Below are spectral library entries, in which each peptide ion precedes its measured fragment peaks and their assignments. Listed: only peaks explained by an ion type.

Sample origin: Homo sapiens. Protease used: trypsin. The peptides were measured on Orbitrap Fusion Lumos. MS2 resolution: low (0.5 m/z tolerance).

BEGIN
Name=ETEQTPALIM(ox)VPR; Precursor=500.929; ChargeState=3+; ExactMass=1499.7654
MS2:
175.03(651) [y1]
213.01(710) [b2-H2O]
272.14(1000) [y2]
371.16(209) [y3]
470.15(380) [b4-H2O]
518.19(194) [y4]
589.19(628) [b5]
590.20(227) [b5 M+1]
757.29(251) [b7]
END
Reliability: very strong